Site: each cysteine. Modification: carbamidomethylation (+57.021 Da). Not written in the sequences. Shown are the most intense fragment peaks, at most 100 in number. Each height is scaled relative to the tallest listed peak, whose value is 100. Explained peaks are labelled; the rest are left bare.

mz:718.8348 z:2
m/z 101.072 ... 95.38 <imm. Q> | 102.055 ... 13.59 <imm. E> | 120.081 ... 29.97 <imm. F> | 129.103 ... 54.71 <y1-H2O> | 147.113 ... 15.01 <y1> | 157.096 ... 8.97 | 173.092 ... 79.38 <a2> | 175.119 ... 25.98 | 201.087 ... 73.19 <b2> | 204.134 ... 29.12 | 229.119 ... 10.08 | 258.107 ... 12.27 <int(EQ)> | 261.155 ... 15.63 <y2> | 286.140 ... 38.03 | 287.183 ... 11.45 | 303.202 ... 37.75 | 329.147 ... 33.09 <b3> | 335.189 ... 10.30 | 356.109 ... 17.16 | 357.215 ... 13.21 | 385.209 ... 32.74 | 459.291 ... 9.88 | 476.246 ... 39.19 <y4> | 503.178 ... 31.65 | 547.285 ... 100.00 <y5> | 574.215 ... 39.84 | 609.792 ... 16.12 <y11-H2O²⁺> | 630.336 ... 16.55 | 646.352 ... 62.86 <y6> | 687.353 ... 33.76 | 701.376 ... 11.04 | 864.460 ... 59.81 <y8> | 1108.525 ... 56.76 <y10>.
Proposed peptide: AEQDEFAVASQNK 99%
Mods: none
Matched intensity: 67%
Cleavages seen: 8 of 12
Source protein: Acetyl-CoA acetyltransferase (Pden_2026, A1B3M4)
Position in protein: 172-184
Organism: Paracoccus denitrificans
Measured neutral mass: 1435.655 Da
Order not shown by the fragments: A1-E2, D4-E5, F6-A7, S10-Q11

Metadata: Species of origin: Paracoccus denitrificans PD1222. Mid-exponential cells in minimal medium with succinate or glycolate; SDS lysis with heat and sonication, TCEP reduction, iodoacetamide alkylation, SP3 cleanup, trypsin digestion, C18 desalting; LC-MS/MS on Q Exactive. Experimental condition: strain: PD1222; material: cells; time: mid-exponential phase; extract: SDS lysate, tryptic peptides (SP3). Proteins were cut into peptides with trypsin. For these measurements the instrument was Q Exactive.